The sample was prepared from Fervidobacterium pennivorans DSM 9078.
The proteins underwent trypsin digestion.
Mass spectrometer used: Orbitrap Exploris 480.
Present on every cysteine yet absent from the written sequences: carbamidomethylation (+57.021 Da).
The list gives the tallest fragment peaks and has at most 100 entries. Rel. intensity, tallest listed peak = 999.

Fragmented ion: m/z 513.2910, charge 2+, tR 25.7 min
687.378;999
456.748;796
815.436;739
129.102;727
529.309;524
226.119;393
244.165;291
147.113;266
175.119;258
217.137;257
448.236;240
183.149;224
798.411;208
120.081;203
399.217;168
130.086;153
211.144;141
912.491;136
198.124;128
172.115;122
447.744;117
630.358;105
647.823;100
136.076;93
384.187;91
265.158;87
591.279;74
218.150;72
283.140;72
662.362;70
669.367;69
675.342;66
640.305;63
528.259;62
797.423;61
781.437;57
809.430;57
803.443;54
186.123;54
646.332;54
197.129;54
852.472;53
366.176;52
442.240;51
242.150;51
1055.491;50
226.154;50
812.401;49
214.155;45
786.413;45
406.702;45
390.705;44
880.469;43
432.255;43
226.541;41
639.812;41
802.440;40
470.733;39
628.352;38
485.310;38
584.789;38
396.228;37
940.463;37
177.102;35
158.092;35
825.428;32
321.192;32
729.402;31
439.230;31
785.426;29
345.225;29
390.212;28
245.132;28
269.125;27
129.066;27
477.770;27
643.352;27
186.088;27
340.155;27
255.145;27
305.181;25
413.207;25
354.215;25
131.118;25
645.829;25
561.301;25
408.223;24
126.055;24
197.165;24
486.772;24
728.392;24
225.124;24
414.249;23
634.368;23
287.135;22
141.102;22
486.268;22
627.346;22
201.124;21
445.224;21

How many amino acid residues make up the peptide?
10 residues in total.

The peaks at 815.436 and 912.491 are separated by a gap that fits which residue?
The difference is 97.055, which corresponds to proline (P), residue mass 97.053.

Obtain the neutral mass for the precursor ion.
1024.567 Da, obtained as 2 × (m/z − 1.00728).

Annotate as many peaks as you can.
* 175.119 = y1
* 345.225 = y3
* 432.255 = y4
* 529.309 = y5
* 265.158 = y5++
* 630.358 = y6
* 687.378 = y7
* 815.436 = y8
* 408.223 = y8++
* 912.491 = y9
* 456.748 = y9++
* 211.144 = b2
* 396.228 = b4
* 158.092 = y1-NH3
* 414.249 = y4-H2O
* 669.367 = y7-H2O
* 797.423 = y8-H2O
* 798.411 = y8-NH3
* 399.217 = y8-H2O++
* 447.744 = y9-H2O++
* 448.236 = y9-NH3++
* 321.192 = b3-H2O
* 183.149 = a2
* 186.088 = internal QG
* 198.124 = internal PQ-CO
* 226.119 = internal PQ
* 269.125 = internal QGT-H2O
* 283.140 = internal PQG
* 287.135 = internal QGT
* 384.187 = internal PQGT

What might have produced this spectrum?
LPQGTPSAVR - 99%

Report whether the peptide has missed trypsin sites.
No missed sites.